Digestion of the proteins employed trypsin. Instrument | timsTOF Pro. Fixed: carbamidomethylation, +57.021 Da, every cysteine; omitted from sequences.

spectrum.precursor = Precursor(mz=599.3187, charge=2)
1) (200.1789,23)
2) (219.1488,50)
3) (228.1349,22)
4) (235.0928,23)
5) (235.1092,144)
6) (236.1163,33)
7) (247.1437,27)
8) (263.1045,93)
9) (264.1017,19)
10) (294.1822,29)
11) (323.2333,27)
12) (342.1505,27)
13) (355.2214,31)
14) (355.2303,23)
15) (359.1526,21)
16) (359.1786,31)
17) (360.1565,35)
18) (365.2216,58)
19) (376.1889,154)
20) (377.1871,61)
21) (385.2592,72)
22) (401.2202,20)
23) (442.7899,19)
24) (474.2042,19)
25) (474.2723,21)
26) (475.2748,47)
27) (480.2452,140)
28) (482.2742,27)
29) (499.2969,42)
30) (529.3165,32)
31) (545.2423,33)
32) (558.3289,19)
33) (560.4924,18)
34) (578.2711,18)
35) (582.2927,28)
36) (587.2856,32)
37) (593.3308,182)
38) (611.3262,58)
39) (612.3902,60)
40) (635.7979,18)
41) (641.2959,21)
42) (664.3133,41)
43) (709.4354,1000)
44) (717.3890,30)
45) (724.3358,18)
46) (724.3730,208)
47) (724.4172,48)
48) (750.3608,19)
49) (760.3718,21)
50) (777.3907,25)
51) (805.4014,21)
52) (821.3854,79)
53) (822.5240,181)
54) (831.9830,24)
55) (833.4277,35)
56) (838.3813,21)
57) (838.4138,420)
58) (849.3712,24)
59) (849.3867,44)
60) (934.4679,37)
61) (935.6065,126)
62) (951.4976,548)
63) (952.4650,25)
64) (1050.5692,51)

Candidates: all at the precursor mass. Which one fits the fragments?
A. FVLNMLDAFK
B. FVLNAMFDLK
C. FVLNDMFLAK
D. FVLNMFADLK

Answer: A (FVLNMLDAFK).

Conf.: high
Labelled peaks: 951.50 [y8], 838.41 [y7], 724.37 [y6], 593.33 [y5], 480.25 [y4], 821.39 [y7-NH3], 365.22 [y3], 1050.57 [y9], 219.15 [a2], 934.47 [y8-NH3], 833.43 [b7], 360.16 [internal-MLD], 359.18 [internal-LNM], 294.18 [y2], 247.14 [b2], 474.27 [b4], 474.20 [internal-NMLD]